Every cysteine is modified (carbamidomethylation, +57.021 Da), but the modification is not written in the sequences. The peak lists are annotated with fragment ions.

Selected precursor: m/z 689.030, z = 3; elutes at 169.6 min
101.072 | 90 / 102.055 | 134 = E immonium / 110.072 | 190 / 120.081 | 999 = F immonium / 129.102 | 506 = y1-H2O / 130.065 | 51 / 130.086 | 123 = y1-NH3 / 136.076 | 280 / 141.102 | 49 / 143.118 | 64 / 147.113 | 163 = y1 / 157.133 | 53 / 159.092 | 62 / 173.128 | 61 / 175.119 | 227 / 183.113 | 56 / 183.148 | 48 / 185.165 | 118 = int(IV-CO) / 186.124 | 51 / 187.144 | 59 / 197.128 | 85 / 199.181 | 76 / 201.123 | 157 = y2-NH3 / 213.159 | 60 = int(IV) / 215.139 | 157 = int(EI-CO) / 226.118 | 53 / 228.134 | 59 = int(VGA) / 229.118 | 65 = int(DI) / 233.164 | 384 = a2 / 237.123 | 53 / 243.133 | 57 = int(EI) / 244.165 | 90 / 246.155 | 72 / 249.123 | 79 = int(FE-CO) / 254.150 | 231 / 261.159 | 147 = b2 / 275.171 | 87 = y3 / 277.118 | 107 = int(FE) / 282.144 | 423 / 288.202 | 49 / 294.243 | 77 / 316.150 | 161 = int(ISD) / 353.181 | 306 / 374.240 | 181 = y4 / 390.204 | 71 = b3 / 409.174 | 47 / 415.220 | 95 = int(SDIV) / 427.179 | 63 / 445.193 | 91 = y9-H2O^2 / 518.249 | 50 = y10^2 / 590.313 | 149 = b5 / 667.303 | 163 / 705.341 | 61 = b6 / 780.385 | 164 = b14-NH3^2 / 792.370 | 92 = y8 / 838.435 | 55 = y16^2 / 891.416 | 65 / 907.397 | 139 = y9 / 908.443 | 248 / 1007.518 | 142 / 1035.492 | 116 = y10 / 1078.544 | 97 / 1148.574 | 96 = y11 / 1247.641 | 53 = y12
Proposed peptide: LFEISDIVIKDSN[Deamidated]TDVGAK
Confidence: very high, 99%
Intensity explained: 57% | Cleavages seen: 12 of 18 | Source protein: Phenylalanine--tRNA ligase beta subunit (FARSB, Q9NSD9) | Species: Homo sapiens | Stretches of unproven order: L1-F2, I4-S5, S12-D15, G17-A18

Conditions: Organism: Homo sapiens. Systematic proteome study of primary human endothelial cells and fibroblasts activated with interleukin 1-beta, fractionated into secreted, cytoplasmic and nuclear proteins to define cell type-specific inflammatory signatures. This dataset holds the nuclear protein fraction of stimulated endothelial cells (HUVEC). Sample conditions: strain: HUVEC (primary human umbilical vein endothelial cells); material: endothelial cells; treatment: interleukin 1-beta; extract: nuclear protein fraction; method: label-free DDA, Q Exactive. The peptides come from proteins digested with trypsin. Fragmentation = HCD.